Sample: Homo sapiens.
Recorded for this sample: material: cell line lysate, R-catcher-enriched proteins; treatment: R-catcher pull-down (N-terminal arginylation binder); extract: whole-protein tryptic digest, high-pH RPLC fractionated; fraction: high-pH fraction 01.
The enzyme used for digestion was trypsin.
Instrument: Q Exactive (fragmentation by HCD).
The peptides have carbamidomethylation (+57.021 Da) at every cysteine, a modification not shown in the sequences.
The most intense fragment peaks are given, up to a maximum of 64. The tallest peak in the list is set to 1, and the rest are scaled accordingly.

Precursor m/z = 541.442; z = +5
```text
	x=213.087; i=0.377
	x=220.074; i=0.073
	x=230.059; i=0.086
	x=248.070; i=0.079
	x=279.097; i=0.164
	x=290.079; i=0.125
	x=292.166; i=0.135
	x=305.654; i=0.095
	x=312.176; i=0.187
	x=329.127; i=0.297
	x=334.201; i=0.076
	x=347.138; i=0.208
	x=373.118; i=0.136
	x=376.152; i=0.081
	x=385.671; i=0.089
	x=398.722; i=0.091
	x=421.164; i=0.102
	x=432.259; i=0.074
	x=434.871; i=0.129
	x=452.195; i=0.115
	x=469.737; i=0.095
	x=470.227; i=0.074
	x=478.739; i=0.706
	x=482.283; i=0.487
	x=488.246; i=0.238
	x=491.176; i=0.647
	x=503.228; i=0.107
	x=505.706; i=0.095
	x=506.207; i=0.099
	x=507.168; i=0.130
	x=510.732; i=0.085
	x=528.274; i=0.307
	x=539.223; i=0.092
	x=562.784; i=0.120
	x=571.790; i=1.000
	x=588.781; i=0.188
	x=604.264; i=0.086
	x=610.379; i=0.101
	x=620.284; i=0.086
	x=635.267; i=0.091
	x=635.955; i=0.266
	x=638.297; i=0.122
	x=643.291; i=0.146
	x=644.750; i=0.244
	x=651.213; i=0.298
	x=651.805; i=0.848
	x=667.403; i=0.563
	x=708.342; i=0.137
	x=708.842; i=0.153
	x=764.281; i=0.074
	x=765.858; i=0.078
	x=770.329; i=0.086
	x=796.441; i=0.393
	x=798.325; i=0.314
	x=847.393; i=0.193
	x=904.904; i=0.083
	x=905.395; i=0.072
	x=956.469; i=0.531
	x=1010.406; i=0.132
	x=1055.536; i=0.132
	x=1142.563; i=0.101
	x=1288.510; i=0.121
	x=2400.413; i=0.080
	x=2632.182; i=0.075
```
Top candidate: YKCSVCPDYDLCSVCEGKGLHR - 0.99
Modified residues: only the fixed ones | Share of listed intensity explained: 87% | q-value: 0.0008 | Protein: Sequestosome-1 (SQSTM1, Q13501) | Position in protein: 140-161 | Protein's organism: Homo sapiens | Residues whose order the peaks leave open: Y1-K2, G19-L20, H21-R22
Marked peaks: 312.176 [y2], 482.283 [y4], 610.379 [y5], 667.403 [y6], 334.201 [y6++], 796.441 [y7], 398.722 [y7++], 956.469 [y8], 478.739 [y8++], 1055.536 [y9], 528.274 [y9++], 1142.563 [y10], 571.790 [y10++], 651.805 [y11++], 434.871 [y11+++], 708.342 [y12++], 765.858 [y13++], 847.393 [y14++], 904.904 [y15++], 635.955 [y16+++], 292.166 [b2], 452.195 [b3], 539.223 [b4], 638.297 [b5], 798.325 [b6], 1010.406 [b8], 505.706 [b8++], 1288.510 [b10], 644.750 [b10++], 469.737 [y8-H2O++], 470.227 [y8-NH3++], 562.784 [y10-H2O++], 643.291 [y11-NH3++], 620.284 [b5-H2O], 770.329 [a6], 213.087 [internal PD], 220.074 [internal CS-CO], 230.059 [internal CS-H2O], 248.070 [internal CS], 279.097 [internal DY], 290.079 [internal CE], 329.127 [internal CSV-H2O], 347.138 [internal CSV], 373.118 [internal CPD], 376.152 [internal PDY], 491.176 [internal PDYD], 507.168 [internal CSVC], 604.264 [internal PDYDL], 506.207 [b8++ iso1], 708.842 [y12++ iso1]